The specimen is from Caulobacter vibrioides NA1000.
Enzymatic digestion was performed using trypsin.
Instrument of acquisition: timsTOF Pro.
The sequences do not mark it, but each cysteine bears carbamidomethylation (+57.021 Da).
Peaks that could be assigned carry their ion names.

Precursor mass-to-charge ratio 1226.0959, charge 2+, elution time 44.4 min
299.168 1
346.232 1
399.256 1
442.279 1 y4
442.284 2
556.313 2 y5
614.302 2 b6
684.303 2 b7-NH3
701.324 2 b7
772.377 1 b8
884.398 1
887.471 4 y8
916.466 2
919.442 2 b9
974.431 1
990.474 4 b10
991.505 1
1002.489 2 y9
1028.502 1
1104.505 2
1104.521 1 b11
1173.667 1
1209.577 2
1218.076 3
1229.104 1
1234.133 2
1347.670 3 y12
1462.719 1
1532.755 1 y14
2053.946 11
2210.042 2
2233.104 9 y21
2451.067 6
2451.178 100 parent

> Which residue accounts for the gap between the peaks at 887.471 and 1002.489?
Here the gap is 115.018, a match for aspartate (D) with its residue mass of 115.027.

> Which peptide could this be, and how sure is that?
MSPLANSAFANPTFDSPFNPGLR 99%

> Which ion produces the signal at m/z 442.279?
The identity of the m/z 442.279 peak is y4: the last 4 residues (PGLR), charge 1+.